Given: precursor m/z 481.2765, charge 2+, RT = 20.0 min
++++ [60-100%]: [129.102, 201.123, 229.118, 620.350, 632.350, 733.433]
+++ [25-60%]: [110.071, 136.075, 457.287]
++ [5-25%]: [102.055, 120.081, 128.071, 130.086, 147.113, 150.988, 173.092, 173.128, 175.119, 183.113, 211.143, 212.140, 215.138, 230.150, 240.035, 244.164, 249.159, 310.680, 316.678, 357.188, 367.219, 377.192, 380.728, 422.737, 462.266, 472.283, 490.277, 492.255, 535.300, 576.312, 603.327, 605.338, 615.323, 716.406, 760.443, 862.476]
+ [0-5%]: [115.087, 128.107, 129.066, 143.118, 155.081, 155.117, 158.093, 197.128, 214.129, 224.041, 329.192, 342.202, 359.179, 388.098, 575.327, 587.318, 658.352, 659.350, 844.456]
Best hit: VEIYGRPK (very strong, 99%)
Molecular formula: C44H72N12O12; Explained intensity: 60%; Bond coverage: 6 of 7; Measured neutral mass: 960.538 Da; Order not shown by the fragments: G5-R6
Ion assignments: 147.11 -> y1; 244.16 -> y2; 457.29 -> y4; 620.35 -> y5; 310.68 -> y5++; 733.43 -> y6; 367.22 -> y6++; 862.48 -> y7; 229.12 -> b2; 342.20 -> b3; 129.10 -> y1-H2O; 130.09 -> y1-NH3; 603.33 -> y5-NH3; 716.41 -> y6-NH3; 422.74 -> y7-H2O++; 201.12 -> a2; 214.13 -> internal GR; 377.19 -> internal YGR; 490.28 -> internal IYGR; 102.06 -> imm E; 136.08 -> imm Y

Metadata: Enzymatic digestion was performed using trypsin. Source instrument: Q Exactive HF.